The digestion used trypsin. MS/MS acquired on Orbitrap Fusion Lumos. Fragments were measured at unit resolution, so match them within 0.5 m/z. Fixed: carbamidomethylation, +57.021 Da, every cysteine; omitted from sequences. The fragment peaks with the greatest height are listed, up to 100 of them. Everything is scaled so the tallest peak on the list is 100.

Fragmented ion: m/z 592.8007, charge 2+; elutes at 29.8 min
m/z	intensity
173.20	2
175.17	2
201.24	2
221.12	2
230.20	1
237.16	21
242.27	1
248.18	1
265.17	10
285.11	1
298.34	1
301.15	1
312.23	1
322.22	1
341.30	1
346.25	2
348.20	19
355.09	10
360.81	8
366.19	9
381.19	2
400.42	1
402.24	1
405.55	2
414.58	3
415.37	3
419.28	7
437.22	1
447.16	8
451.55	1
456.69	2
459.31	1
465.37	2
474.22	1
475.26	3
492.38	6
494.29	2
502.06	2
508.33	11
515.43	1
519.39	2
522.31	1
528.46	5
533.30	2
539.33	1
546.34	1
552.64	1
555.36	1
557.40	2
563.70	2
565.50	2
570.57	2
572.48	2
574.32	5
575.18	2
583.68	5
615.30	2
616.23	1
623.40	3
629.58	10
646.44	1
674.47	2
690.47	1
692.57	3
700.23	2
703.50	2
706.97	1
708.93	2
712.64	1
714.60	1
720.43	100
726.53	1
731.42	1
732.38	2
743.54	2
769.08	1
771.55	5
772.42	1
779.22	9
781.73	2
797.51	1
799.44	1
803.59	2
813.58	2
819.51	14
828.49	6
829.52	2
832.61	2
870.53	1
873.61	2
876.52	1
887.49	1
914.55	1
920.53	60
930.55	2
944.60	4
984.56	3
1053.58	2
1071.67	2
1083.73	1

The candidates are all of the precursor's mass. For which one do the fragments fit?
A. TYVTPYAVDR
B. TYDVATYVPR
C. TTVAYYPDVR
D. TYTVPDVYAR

TYTVPDVYAR, listed as D.

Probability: 0.99
Fragment annotation: 237.16 (a2); 265.17 (b2); 348.20 (b3-H2O); 360.81 (y6^2+); 366.19 (b3); 508.33 (y4); 623.40 (y5); 720.43 (y6); 819.51 (y7); 920.53 (y8)